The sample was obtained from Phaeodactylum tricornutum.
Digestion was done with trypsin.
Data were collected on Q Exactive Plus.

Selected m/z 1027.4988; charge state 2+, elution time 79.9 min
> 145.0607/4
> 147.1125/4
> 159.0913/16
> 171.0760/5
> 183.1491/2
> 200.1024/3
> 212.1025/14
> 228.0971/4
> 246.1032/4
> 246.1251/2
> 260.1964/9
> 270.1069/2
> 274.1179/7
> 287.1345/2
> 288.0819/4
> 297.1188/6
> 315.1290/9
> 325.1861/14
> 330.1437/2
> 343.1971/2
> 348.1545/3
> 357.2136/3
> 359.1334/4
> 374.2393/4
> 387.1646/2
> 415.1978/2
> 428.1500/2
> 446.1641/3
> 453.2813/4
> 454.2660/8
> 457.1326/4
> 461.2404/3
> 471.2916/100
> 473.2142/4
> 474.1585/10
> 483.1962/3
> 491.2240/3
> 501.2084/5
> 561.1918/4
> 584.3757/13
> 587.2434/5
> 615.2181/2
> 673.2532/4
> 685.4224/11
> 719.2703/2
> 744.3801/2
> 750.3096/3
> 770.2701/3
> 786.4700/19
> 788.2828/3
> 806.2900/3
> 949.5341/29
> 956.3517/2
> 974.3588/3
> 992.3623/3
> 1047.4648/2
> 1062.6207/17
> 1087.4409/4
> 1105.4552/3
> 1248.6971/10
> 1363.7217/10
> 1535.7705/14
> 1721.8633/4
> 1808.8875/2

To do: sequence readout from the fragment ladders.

The precursor ion at m/z 1027.4988 carries charge 2+, so its neutral mass is 2052.983 Da.

The y ions, taken from the C-terminus, build up from water plus a proton (19.018):
y1 147.1125: +128.0947 = K
y2 260.1964: +113.0839 = L/I
y3 374.2393: +114.0429 = N
y4 471.2916: +97.0523 = P
y5 584.3757: +113.0841 = L/I
y6 685.4224: +101.0467 = T
y7 786.4700: +101.0476 = T
y8 949.5341: +163.0641 = Y
y9 1062.6207: +113.0866 = L/I
y10 1248.6971: +186.0764 = W
y11 1363.7217: +115.0246 = D
y12 1535.7705: +172.0488 = D(+57.02)
y13 1721.8633: +186.0928 = W
y14 1808.8875: +87.0242 = S
From the final y ion to the whole peptide (MH+): 245.10 = maybe M + N; order not shown

Reading from the N-terminal end, the b series starts at a proton (1.007):
b2 145.0607: +144.0534 = maybe G + S; order not shown
b? 806.2900: +661.2293 = an unassigned stretch
b? 1105.4552: +299.1652 = maybe L/I + W; order not shown

Across the two ladders, b 145.0607 to the complement of y 1808.8875: 101.05 = T

From these steps alone: <gap 144.0534>TSWD[+57.0215]DWLYTTLPNLK. L stands for leucine or isoleucine, which have the same mass.

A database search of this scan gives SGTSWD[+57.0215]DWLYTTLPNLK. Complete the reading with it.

The gap of 144.0534 is SG, calculated 144.053.
The whole peptide comes to 2052.979 Da, against 2052.983 measured.

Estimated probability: 0.90
Fragment assignments:
b2 145.0607
y1 147.1125
W immonium 159.0913
int PN 212.1025
b3-H2O 228.0971
int SW-CO 246.1251
y2 260.1964
int SW 274.1179
int D[+57.0215]D 288.0819
b4-H2O 315.1290
int LPN 325.1861
y3-NH3 357.2136
int WD[+57.0215] 359.1334
y3 374.2393
int DWL 415.1978
int SWD[+57.0215] 446.1641
y4-H2O 453.2813
y4-NH3 454.2660
y4 471.2916
int WD[+57.0215]D 474.1585
b5-H2O 501.2084
int SWD[+57.0215]D 561.1918
y5 584.3757
int D[+57.0215]DWL 587.2434
b6-H2O 673.2532
y6 685.4224
y7 786.4700
b7-H2O 788.2828
b7 806.2900
y8 949.5341
b8-H2O 974.3588
y9 1062.6207
b9-H2O 1087.4409
b9 1105.4552
y10 1248.6971
y11 1363.7217
y12 1535.7705
y13 1721.8633
y14 1808.8875